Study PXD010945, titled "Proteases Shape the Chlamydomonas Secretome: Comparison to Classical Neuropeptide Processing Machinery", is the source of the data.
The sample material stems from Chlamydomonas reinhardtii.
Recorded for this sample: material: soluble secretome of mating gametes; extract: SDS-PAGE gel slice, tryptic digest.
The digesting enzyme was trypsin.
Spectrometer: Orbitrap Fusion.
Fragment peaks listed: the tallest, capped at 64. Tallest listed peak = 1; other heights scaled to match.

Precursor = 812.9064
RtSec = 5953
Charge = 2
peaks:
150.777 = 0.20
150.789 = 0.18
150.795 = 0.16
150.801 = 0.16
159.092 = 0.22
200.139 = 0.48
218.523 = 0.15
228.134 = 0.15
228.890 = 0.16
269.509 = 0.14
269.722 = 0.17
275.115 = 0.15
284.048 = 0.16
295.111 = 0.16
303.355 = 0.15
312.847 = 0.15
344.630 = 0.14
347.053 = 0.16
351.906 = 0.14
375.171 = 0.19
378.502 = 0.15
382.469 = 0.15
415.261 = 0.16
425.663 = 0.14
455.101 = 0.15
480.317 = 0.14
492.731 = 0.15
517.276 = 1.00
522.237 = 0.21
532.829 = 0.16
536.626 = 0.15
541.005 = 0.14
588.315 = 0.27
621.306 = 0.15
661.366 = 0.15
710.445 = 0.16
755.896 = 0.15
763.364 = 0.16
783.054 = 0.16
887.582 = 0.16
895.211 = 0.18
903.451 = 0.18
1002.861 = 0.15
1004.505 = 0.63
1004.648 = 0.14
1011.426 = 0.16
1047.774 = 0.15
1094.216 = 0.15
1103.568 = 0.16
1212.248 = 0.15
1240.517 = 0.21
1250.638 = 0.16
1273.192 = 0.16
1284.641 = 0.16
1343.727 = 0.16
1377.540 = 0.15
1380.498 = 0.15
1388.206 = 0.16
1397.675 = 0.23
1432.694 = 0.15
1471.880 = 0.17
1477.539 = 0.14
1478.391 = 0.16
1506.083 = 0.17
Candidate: NIM(+15.99)FVTSEVAPWSK
Confidence in the match: firm, 99%
Alternative assignments: none
Mods: oxidation on M3 | Calculated mass: 1623.7967 Da | Cleavages seen: 7 of 13 | From protein: Starch synthase catalytic domain-containing protein (CHLRE_04g215150v5, A0A2K3DTR9) | Position in protein: 90-103 | Order not shown by the fragments: N1-I2, S7-V9, P11-K14
Ion assignments: y4 = 517.276, y9 = 1004.505, a2 = 200.139, y5 = 588.315, y12 = 1397.675, immonium W = 159.092, b4 = 522.237, b3 = 375.171, y8 = 903.451, y10 = 1103.568, y11 = 1250.638, b5 = 621.306, b2 = 228.134